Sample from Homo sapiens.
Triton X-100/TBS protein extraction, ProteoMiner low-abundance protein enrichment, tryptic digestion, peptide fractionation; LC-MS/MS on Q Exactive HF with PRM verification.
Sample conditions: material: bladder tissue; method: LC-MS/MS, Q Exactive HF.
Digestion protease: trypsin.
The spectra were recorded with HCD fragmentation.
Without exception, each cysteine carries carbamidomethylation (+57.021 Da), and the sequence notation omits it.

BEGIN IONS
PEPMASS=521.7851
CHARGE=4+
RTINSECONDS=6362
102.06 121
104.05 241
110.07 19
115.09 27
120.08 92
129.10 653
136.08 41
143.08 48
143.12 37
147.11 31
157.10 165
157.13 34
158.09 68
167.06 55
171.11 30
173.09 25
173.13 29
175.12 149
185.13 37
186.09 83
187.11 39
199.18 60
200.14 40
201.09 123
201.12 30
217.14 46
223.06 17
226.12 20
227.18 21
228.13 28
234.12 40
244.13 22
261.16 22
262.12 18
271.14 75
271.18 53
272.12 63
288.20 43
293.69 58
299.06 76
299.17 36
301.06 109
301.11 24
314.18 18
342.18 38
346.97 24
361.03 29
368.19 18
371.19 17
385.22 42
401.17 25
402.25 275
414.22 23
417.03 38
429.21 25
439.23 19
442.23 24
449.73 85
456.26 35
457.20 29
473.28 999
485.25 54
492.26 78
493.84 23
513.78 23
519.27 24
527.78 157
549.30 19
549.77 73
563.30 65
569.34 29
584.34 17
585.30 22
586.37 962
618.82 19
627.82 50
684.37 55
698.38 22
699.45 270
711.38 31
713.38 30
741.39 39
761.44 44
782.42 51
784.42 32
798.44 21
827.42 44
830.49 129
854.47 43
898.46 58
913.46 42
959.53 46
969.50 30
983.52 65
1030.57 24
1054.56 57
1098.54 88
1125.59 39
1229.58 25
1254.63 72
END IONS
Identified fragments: imm. E = 102.06 | imm. M = 104.05 | internal AA-CO = 115.09 | a2 = 129.10 | internal AA = 143.08 | internal GI-CO = 143.12 | b2 = 157.10 | internal LA-CO = 157.13 | y1-NH3 = 158.09 | internal GI = 171.11 | internal EA-CO = 173.09 | y1 = 175.12 | internal LA = 185.13 | internal NA = 186.09 | internal LL-CO = 199.18 | internal NL-CO = 200.14 | internal EA = 201.09 | internal LL = 227.18 | internal NL = 228.13 | internal DK = 244.13 | b3 = 271.14 | y2-NH3 = 271.18 | internal EAA = 272.12 | y2 = 288.20 | y5 2+ = 293.69 | internal LAN = 299.17 | internal NAD = 301.11 | a4 = 314.18 | b4 = 342.18 | internal GIEA = 371.19 | y3-NH3 = 385.22 | internal EAAE = 401.17 | y3 = 402.25 | a5 = 429.21 | y4-NH3 = 456.26 | b5 = 457.20 | y4 = 473.28 | b10 2+ = 492.26 | b11-NH3 2+ = 519.27 | b11 2+ = 527.78 | b12 2+ = 563.30 | y5-NH3 = 569.34 | b6 = 585.30 | y5 = 586.37 | b13-H2O 2+ = 618.82 | b13 2+ = 627.82 | b7 = 684.37 | y6 = 699.45 | b8 = 741.39 | y7 = 830.49 | b9 = 854.47 | y8 = 959.53 | b10 = 983.52 | y9 = 1030.57 | b11 = 1054.56 | b12 = 1125.59 | b13 = 1254.63
Top candidate: GVNADKVGIEAAEMLLANLR
Assignment confidence: confident
Elemental formula: C89H154N26O29S
Share of listed intensity explained: 79%
Cleavages seen: 18 of 19
Taxon: Homo sapiens